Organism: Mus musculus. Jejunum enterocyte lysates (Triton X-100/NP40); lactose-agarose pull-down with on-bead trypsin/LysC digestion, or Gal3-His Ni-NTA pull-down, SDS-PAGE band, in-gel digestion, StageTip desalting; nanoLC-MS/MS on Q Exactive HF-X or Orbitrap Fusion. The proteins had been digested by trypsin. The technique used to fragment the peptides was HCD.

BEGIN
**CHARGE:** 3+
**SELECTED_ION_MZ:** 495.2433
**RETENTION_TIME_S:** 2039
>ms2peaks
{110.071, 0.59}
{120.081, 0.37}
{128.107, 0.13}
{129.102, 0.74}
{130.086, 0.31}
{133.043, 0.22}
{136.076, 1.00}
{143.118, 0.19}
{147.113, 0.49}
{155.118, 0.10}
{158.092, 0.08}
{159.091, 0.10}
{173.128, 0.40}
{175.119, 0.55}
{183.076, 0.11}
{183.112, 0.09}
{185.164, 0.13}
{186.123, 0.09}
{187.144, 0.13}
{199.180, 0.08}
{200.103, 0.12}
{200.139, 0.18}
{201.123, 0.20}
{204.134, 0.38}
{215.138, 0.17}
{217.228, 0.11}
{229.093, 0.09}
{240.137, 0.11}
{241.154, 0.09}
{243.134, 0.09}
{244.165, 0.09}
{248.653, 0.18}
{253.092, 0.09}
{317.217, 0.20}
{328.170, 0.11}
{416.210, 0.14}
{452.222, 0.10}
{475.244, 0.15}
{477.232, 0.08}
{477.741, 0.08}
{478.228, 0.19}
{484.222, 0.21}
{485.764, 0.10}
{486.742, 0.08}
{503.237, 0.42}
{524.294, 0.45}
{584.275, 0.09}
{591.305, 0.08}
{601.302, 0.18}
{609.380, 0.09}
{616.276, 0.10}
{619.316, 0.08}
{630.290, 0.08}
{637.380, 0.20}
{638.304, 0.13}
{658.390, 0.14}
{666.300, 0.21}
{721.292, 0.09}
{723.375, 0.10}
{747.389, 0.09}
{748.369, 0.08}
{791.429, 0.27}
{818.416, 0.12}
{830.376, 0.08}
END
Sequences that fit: {"RVC[+57.0215]SYC[+57.0215]NNILGK": 0.99}
PTMs: carbamidomethylation on C3 and carbamidomethylation on C6
Intensity explained: 41%
Measured neutral mass: 1482.708 Da
Stretches of unproven order: R1-C3, N7-I9
Assignments: 120.08 = b2-NH3++, 129.10 = y1-H2O, 130.09 = y1-NH3, 133.04 = imm(C(cam)), 136.08 = imm(Y), 147.11 = y1, 186.12 = y2-H2O, 204.13 = y2, 317.22 = y3, 416.21 = b3, 475.24 = a4, 503.24 = b4, 638.30 = a5, 658.39 = y6, 666.30 = b5, 818.42 = y7